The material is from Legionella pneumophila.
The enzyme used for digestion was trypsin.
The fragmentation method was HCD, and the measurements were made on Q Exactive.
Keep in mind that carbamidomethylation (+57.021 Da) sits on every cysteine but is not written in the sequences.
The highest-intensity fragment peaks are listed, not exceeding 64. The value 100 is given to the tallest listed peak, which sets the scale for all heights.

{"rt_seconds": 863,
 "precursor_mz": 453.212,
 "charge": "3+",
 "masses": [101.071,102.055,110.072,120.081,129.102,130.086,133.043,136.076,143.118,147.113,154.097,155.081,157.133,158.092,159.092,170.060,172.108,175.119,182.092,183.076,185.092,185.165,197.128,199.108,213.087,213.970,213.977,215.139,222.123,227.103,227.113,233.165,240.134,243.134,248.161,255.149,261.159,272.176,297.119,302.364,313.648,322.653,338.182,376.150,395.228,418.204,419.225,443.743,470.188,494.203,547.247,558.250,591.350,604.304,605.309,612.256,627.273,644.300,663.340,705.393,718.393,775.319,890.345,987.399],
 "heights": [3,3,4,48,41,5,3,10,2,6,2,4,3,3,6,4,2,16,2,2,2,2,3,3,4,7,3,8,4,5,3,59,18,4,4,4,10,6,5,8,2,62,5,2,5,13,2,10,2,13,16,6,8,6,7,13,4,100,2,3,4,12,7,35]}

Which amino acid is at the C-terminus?
R = arginine.

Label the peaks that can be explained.
y1 175.119 | y2 338.182 | y4 612.256 | y5 775.319 | y6 890.345 | y7 987.399 | y7^2+ 494.203 | y8^2+ 558.250 | b2 243.134 | y1-17 158.092 | a2 215.139 | imm(E) 102.055 | imm(C(cam)) 133.043 | imm(Y) 136.076

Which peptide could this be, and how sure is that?
1. LEKPDYCNYR (0.99)

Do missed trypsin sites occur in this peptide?
There are none.

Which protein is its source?
LssZ protein (lssZ, Q83XK9), residues 139 to 148; number of other genes with the same peptide: 1.

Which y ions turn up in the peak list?
y1, y2, y4, y5, y6, y7 and y8.